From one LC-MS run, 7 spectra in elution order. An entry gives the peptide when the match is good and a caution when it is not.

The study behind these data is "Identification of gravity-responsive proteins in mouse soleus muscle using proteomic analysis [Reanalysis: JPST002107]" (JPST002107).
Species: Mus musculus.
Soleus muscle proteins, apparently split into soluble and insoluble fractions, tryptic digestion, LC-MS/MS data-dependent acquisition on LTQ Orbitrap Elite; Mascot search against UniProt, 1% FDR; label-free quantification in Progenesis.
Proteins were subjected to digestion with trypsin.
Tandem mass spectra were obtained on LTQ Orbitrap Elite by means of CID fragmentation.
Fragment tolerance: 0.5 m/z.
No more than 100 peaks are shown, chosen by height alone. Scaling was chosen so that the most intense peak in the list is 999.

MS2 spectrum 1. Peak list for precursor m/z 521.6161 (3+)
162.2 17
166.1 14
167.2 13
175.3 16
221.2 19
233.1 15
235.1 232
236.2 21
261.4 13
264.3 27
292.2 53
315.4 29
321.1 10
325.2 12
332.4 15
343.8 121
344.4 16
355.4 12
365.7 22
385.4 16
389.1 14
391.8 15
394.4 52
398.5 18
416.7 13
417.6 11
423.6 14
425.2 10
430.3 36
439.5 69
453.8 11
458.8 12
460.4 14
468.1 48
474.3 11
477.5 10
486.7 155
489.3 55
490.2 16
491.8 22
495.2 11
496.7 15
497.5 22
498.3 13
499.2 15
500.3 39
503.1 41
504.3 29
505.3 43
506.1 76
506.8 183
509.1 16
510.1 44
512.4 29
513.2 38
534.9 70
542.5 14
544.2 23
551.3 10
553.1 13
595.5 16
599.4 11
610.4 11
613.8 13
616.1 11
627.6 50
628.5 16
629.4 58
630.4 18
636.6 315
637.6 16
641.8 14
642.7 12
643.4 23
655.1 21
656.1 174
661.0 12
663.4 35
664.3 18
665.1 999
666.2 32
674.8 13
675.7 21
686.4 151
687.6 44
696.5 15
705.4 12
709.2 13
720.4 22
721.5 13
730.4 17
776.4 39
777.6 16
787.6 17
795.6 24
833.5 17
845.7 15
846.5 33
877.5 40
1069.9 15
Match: PHPYPALTPEQK(cam)K (confidence 65%); else PHPYPALTPE(cam)QKK (confidence 5%)
Peaks accounted for, taking the likeliest candidate:
m/z 686.4: y5
m/z 343.8: y5 2+
m/z 394.4: y6 2+
m/z 486.7: y8 2+
m/z 534.9: y9 2+
m/z 665.1: y11 2+
m/z 235.1: b2
m/z 663.4: b6
m/z 776.4: b7
m/z 877.5: b8
m/z 439.5: b8 2+
m/z 656.1: y11-H2O 2+
m/z 664.3: b6 isotope
m/z 687.6: y5 isotope
m/z 777.6: b7 isotope

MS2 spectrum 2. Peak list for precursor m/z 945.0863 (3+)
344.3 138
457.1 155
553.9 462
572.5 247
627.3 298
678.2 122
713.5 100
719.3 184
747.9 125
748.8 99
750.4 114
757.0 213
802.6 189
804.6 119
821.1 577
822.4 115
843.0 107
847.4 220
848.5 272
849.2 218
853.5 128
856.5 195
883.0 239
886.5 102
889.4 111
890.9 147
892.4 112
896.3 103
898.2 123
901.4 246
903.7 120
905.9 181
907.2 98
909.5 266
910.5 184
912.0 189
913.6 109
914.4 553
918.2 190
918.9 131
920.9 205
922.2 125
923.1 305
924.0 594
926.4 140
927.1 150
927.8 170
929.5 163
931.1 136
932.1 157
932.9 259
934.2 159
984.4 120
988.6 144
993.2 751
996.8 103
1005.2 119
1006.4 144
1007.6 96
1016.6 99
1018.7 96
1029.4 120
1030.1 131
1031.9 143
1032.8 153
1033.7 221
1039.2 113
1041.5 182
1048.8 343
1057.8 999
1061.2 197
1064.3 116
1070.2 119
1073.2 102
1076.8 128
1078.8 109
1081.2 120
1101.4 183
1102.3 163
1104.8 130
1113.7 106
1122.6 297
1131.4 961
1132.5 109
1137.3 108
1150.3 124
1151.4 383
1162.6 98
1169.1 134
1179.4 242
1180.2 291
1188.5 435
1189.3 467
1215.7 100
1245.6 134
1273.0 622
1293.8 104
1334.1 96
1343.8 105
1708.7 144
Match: (carb)-ADDLDFETGDAGASATFPM(ox)QC(cam)SALRK (confidence 65%); else (carb)-ADDLDFETGDAGASATFP(ox)MQC(cam)SALRK (confidence 5%)
Peaks accounted for, taking the likeliest candidate:
m/z 553.9: y9 2+
m/z 713.5: y12 2+
m/z 757.0: y13 2+
m/z 821.1: y15 2+
m/z 856.5: y16 2+
m/z 993.2: y19 2+
m/z 1057.8: y20 2+
m/z 1131.4: y21 2+
m/z 1188.5: y22 2+
m/z 849.2: b7

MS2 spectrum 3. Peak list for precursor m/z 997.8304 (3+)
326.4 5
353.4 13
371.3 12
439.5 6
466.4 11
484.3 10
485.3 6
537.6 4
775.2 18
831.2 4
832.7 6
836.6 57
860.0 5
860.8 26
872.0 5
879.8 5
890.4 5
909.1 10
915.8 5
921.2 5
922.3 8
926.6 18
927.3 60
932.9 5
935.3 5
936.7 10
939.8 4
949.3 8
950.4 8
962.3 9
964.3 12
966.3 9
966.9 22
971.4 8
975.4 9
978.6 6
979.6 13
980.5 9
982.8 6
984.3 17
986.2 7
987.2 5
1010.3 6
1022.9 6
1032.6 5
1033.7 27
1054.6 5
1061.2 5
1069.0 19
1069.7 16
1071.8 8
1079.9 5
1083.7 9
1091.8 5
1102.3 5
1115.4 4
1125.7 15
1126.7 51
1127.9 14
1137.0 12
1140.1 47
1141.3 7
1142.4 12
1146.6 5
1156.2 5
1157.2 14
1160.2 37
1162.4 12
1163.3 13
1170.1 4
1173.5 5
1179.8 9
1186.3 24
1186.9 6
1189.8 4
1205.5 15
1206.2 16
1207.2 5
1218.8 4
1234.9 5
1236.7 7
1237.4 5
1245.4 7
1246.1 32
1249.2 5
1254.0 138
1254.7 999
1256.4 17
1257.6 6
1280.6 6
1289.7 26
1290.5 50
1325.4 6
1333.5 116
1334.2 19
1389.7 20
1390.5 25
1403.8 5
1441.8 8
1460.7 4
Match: VIISAPSADAPMFVMGVNHEK(cm)YDNSLK (confidence 25%)
Peaks accounted for:
m/z 1254.7: y22 2+
m/z 1290.5: y23 2+
m/z 860.8: y23 3+
m/z 1333.5: y24 2+
m/z 1390.5: y25 2+
m/z 927.3: y25 3+

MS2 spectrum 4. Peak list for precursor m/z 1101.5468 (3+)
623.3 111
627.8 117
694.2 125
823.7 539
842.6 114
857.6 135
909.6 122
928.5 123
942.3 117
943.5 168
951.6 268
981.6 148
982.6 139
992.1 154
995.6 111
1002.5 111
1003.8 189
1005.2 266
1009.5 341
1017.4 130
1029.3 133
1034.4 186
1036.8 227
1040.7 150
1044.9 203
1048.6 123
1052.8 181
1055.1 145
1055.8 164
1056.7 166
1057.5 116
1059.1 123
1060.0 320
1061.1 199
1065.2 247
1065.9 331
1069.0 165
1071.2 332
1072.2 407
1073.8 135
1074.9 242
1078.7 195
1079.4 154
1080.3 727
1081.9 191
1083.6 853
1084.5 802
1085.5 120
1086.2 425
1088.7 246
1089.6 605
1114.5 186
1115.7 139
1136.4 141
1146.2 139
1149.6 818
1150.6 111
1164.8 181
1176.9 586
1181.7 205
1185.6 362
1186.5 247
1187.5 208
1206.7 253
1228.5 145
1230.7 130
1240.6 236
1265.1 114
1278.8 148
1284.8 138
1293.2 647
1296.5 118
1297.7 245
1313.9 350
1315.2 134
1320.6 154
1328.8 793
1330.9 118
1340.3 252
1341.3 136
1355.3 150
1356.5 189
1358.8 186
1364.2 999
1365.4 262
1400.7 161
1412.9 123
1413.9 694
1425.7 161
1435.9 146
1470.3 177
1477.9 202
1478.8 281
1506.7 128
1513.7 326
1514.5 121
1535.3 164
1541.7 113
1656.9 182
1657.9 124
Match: YLAEVAAGDDKKGIVDQ(deam)SQQAYQEAFEISK (confidence 45%); else YLAEVAAGDDKKGIVDQSQ(deam)QAYQEAFEISK (confidence 30%); else YLAEVAAGDDKKGIVDQSQQ(deam)AYQEAFEISK (confidence 5%)
Peaks accounted for, taking the likeliest candidate:
m/z 623.3: y5
m/z 951.6: y8
m/z 1114.5: y9
m/z 1185.6: y10
m/z 1313.9: y11
m/z 1149.6: y20 2+
m/z 1293.2: y23 2+
m/z 1328.8: y24 2+
m/z 1364.2: y25 2+
m/z 1413.9: y26 2+
m/z 1513.7: y28 2+
m/z 1009.5: y28 3+
m/z 995.6: b19 2+
m/z 1060.0: b20 2+
m/z 1176.9: b22 2+
m/z 1535.3: b28 2+
m/z 823.7: b16 2+ or y7
m/z 1186.5: y10 isotope

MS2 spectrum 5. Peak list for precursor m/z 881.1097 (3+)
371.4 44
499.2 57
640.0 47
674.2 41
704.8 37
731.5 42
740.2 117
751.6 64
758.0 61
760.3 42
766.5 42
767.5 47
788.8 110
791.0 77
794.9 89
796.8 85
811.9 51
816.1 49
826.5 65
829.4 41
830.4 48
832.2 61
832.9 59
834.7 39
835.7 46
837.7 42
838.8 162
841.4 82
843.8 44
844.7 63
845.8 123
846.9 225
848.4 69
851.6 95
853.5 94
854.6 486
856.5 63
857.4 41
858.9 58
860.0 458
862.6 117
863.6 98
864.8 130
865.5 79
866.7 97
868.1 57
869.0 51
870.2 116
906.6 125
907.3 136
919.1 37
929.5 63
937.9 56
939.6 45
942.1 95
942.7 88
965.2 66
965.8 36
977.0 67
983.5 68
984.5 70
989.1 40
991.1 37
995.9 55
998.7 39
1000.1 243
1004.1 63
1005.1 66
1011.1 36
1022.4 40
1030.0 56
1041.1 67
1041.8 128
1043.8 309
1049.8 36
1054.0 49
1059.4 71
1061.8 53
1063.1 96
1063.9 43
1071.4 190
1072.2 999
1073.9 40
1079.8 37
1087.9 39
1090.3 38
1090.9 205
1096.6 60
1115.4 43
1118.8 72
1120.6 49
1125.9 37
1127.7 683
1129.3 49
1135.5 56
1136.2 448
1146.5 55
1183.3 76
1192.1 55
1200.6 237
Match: AGLEQGSDAGYLAESQK(cm)FGELALTK (confidence 35%)
Peaks accounted for:
m/z 796.8: y14 2+
m/z 907.3: y16 2+
m/z 942.7: y17 2+
m/z 1000.1: y18 2+
m/z 1043.8: y19 2+
m/z 1072.2: y20 2+
m/z 1136.2: y21 2+
m/z 1200.6: y22 2+
m/z 838.8: y23 3+
m/z 499.2: b5
m/z 829.4: b9
m/z 1063.1: y20-H2O 2+
m/z 740.2: y13 2+ or b8-H2O

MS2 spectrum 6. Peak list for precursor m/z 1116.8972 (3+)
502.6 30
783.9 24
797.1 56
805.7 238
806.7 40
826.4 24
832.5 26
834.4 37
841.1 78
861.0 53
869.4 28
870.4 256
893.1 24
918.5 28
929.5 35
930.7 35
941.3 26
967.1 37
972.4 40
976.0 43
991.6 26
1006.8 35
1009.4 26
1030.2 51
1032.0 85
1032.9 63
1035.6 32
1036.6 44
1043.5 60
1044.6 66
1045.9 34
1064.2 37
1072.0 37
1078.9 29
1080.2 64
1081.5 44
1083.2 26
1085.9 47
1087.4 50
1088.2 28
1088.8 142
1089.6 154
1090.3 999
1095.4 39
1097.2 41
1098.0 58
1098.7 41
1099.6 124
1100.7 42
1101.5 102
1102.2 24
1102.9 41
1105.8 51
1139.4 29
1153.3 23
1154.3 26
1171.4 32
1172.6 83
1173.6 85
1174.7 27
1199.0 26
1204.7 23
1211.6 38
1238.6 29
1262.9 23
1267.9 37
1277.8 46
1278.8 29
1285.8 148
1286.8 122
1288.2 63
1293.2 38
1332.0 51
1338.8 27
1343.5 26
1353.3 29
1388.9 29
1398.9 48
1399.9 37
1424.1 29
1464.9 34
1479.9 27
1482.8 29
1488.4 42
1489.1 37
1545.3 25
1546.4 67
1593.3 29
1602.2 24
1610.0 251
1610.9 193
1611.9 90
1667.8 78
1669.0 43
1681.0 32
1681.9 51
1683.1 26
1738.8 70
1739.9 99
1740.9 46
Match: AK(cm)YGKDATNVGDEGGFAPNILENNEALELLK (confidence 55%); else AKYGK(cm)DATNVGDEGGFAPNILENNEALELLK (confidence 15%)
Peaks accounted for, taking the likeliest candidate:
m/z 929.5: y8
m/z 1043.5: y9
m/z 1172.6: y10
m/z 1285.8: y11
m/z 1398.9: y12
m/z 1610.0: y14
m/z 805.7: y14 2+
m/z 1681.0: y15
m/z 841.1: y15 2+
m/z 1546.4: y29 2+
m/z 1739.9: b17
m/z 870.4: b17 2+
m/z 1088.8: b21 2+ or b10-H2O
m/z 1286.8: y11 isotope
m/z 1399.9: y12 isotope
m/z 1610.9: y14 isotope
m/z 1740.9: b17 isotope

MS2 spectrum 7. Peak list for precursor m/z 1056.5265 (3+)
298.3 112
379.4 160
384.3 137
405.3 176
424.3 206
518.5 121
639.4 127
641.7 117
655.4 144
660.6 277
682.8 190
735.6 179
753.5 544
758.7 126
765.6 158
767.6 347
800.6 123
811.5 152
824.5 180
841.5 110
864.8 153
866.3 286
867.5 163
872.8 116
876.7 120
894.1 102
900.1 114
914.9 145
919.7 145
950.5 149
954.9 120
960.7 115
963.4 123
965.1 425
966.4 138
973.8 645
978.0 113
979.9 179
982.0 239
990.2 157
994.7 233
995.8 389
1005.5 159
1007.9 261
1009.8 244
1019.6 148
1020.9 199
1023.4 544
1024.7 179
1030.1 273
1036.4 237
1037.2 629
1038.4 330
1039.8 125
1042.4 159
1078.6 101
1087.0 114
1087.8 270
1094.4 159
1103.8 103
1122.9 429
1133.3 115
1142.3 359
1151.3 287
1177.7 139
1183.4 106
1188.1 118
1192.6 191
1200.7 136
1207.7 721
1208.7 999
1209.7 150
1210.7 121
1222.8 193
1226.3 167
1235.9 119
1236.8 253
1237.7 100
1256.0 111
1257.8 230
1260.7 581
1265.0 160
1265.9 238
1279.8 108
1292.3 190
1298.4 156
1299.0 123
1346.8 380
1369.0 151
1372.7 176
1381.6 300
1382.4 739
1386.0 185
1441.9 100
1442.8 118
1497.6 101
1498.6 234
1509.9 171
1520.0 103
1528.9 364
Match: THTQDAVPLTLGQEFSGYVQQVQYAMVR picked at isotope +1 (confidence 85%)
Molecular formula: C140H216N38O44S
Peaks accounted for:
m/z 405.3: y3
m/z 639.4: y5
m/z 767.6: y6
m/z 994.7: y8
m/z 1122.9: y9
m/z 1441.9: y12
m/z 1528.9: y13
m/z 995.8: y17 2+
m/z 1207.7: y21 2+
m/z 753.5: b7
m/z 1177.7: b11
m/z 973.8: b18 2+
m/z 1023.4: b19 2+
m/z 1151.3: b21 2+
m/z 1200.7: b22 2+
m/z 1265.0: b23 2+
m/z 1142.3: b21-H2O 2+